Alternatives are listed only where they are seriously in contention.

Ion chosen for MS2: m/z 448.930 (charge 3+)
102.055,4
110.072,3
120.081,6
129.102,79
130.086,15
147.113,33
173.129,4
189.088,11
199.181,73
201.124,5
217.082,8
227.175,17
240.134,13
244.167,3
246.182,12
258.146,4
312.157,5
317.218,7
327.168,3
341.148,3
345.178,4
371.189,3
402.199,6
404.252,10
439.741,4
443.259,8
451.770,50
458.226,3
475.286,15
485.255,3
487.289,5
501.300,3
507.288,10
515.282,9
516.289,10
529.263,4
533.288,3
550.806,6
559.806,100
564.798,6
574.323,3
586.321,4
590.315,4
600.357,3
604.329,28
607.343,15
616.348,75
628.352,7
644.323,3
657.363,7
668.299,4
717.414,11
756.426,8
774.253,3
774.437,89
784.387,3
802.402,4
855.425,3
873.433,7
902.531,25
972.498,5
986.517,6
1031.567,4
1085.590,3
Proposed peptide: ILSEKGIEASAVK, probability 0.99
Mods: none
Formula: C59H105N15O20
Share of listed intensity explained: 85%
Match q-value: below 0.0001
From protein: Dihydrolipoyllysine-residue succinyltransferase component of 2-oxoglutarate dehydrogenase complex (Celly_1821, F0RC10)
Residues whose order the peaks leave open: none
Peaks accounted for:
102.055,imm E
129.102,y1-H2O
130.086,y1-NH3
147.113,y1
173.129,int LS-CO
189.088,int SE-CO
199.181,a2
201.124,int LS
217.082,int SE
227.175,b2
240.134,int EK-H2O
246.182,y2
258.146,int EK
317.218,y3
327.168,int SEK-H2O
345.178,int SEK
371.189,int GIEA
402.199,int SEKG
404.252,y4
451.770,y9++
475.286,y5
507.288,y10-H2O++
516.289,y10++
550.806,y11-H2O++
559.806,y11++
586.321,y6-H2O
604.329,y6
607.343,y12-H2O++
616.348,y12++
717.414,y7
756.426,y8-H2O
774.437,y8
902.531,y9
1031.567,y10

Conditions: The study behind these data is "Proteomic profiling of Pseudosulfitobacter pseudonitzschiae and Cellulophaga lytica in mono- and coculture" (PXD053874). Species listed for the study: Cellulophaga lytica and Pseudosulfitobacter pseudonitzschiae. The study examines how coculture on agar affects the proteomes of the marine bacteria Pseudosulfitobacter pseudonitzschiae SW and Cellulophaga lytica PlyA2, which interact through microbial hitchhiking. Monocultures of each strain and cocultures were grown on rich marine agar, with four biological replicate plates per condition, and analysed by label-free shotgun proteomics. Cells harvested from RMAR agar plates, lysed in SDS/DTT buffer by sonication, digested using protein aggregation capture on microparticles; nano-LC (nLC1000) Orbitrap Exploris 480 data-dependent MS/MS, label-free quantification with MaxQuant. Recorded for this sample: material: cells from agar colonies; medium: RMAR agar (1.2% agar). Digest: trypsin. The instrument was Orbitrap Exploris 480, and the fragmentation method was HCD.